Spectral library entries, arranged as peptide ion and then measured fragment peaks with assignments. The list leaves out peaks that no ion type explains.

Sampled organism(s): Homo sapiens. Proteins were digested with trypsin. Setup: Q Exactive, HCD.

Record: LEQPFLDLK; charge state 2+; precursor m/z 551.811
843.463   6 y7-NH3
842.477   3 y7-H2O
732.427   16 y6
635.373   6 y5
488.306   7 y4
473.239   18 internal PFLD
376.186   10 internal FLD
375.224   10 y3
358.212   3 internal PFL
261.158   4 internal FL
260.196   21 y2
258.108   2 internal EQ
245.128   12 internal PF
243.133   16 b2
240.097   7 internal EQ-H2O
233.164   5 internal FL-CO
229.117   4 internal LD
217.134   10 internal PF-CO
215.139   38 a2
201.123   8 internal LD-CO
147.112   16 y1
130.086   9 y1-NH3
129.102   19 y1-H2O
120.081   28 Imm-F
102.055   8 Imm-E
101.071   34 Imm-Q
86.097   100 Imm-L/I
84.081   13 Imm-K-NH3
84.045   25 Imm-E-H2O
Assignment confidence: very strong, 99%

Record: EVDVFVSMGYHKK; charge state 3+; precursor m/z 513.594
1096.550   7 y9
949.488   17 y8
850.421   65 y7
832.406   4 y7-H2O
763.389   15 y6
632.351   27 y5
575.331   5 y4
548.785   4 y9++
489.190   3 internal MGYH
486.247   6 internal GYHK
475.250   3 y8++
425.716   8 y7++
425.203   4 b4-H2O
412.266   16 y3
362.169   13 internal DVF
358.149   8 internal GYH
334.174   4 internal FVS
326.134   19 b3-H2O
275.207   9 y2
266.160   25 internal HK
247.144   23 internal VF
219.149   62 internal VF-CO
215.102   26 internal VD
211.107   21 b2-H2O
201.123   38 a2
187.107   56 internal VS
169.097   4 internal VS-H2O
147.112   7 y1
136.075   10 Imm-Y
130.086   6 y1-NH3
129.102   14 y1-H2O
120.081   100 Imm-F
110.072   25 Imm-H
Assignment confidence: very strong, 99%

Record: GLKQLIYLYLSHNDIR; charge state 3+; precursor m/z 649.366
1406.746   8 y11
1293.666   20 y10
1130.596   19 y9
1017.507   40 y8
1000.486   4 y8-NH3
999.497   2 y8-H2O
929.577   6 b8
854.441   33 y7
816.498   12 b7
741.362   54 y6
724.340   4 y6-NH3
703.867   2 y11++
654.330   20 y5
653.432   9 b6
540.350   10 b5
517.273   15 y4
509.259   4 y8++
483.328   4 internal LKQL
427.267   9 b4
409.254   6 b4-H2O
403.229   5 y3
390.237   13 internal LIY
371.186   2 y6++
370.243   4 internal LKQ
367.135   6 internal HND
355.233   9 internal QLI
327.669   4 y5++
288.202   100 y2
277.154   22 internal IY
271.176   5 y2-NH3
257.160   4 internal KQ
249.159   19 internal IY-CO
242.149   13 internal QL
227.175   8 internal LI
225.098   5 internal SH
214.155   13 internal QL-CO
201.123   4 internal LS
199.180   8 internal LI-CO
175.119   21 y1
173.129   5 internal LS-CO
171.113   2 b2
143.118   12 a2
136.075   41 Imm-Y
Assignment confidence: very strong, 99%

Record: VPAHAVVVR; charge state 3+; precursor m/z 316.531
680.418   5 y6
543.360   26 y5
472.323   15 y4
424.759   3 y8++
377.191   3 internal PAHA
376.233   3 y7++
373.255   11 y3
356.229   3 y3-NH3
340.713   23 y6++
308.171   2 internal HAV
306.155   5 internal PAH
280.142   2 internal AHA
274.187   18 y2
257.161   4 y2-NH3
209.103   18 internal AH
199.144   2 internal VV
197.128   19 b2
181.108   8 internal AH-CO
175.119   30 y1
171.149   2 internal VV-CO
171.112   5 internal AV
169.134   2 a2
169.097   3 internal PA
158.093   4 y1-NH3
143.118   12 internal AV-CO
141.102   8 internal PA-CO
112.087   2 Imm-R-NH3
110.071   41 Imm-H
72.081   100 Imm-V
70.066   25 Imm-P
Assignment confidence: very strong, 99%